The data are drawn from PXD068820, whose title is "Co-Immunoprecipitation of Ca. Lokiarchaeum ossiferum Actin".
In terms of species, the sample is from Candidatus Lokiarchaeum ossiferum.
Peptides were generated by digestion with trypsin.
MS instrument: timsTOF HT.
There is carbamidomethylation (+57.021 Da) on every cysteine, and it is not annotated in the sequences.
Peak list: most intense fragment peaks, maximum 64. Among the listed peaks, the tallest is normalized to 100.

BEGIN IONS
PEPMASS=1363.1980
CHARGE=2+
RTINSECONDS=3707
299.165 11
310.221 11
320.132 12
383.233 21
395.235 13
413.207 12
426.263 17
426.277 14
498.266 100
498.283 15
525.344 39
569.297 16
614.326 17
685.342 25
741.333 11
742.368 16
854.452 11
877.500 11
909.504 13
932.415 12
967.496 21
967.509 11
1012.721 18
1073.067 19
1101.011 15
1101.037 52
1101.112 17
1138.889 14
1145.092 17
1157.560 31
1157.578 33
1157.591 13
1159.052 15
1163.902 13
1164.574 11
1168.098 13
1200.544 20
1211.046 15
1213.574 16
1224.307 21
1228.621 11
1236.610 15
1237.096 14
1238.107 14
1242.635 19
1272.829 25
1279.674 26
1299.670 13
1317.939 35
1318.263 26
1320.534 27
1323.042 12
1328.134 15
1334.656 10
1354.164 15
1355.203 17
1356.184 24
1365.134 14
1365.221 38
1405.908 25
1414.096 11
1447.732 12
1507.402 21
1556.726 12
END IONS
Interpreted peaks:
y4: 498.266
y5 +A: 569.297
y8 +IGD: 854.452
y9 +I: 967.509
y20++: 1101.037
y21++ +L: 1157.578
y23++ +AV: 1242.635
b5: 525.344
b9: 909.504
b13: 1447.732
y11-NH3: 1164.574
b4-NH3: 395.235
p-H2O++: 1354.164
ID: LQAVLPAESNFYNPVDIIGDAPPER 90%
Modifications: none; Elemental formula: C123H189N31O39; Calculated monoisotopic mass: 2724.3759 Da; Intensity explained: 28%; Backbone bonds with an ion: 9 of 24; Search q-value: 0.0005; From protein: Acetate--CoA ligase [ADP-forming] I (NEF87_001703, A0ABY6HPG9); Species: Candidatus Lokiarchaeum; Observed mass: 2724.381 Da